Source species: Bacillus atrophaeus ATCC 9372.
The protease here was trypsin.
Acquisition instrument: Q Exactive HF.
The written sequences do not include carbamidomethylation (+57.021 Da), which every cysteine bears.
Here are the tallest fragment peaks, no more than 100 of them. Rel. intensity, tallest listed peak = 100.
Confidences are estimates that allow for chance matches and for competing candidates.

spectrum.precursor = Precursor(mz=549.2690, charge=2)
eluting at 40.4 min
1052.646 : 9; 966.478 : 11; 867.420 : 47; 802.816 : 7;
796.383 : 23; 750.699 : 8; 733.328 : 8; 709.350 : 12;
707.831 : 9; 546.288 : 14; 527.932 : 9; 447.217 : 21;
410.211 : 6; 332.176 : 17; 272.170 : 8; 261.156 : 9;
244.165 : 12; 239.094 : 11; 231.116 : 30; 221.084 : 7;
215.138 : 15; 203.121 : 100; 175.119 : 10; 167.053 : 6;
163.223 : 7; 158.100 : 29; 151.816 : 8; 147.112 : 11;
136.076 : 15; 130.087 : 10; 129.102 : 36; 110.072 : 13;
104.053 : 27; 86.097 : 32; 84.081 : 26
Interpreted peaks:
m/z 147.112: y1 +K
m/z 261.156: y2 +N
m/z 447.217: y4 +GE
m/z 546.288: y5 +V
m/z 709.350: y6 +Y
m/z 796.383: y7 +S
m/z 867.420: y8 +A
m/z 231.116: b2 +MV
m/z 129.102: y1-H2O
m/z 130.087: y1-NH3
m/z 203.121: a2
m/z 84.081: immonium K-NH3
m/z 104.053: immonium M
m/z 136.076: immonium Y
Top candidate: MVASYVGENK, probability 0.99
Precursor error: +1.0 ppm | Bonds covered: 7 of 9 | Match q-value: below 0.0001 | Precursor neutral mass: 1096.523 Da | Residues whose order the peaks leave open: M1-V2, G7-E8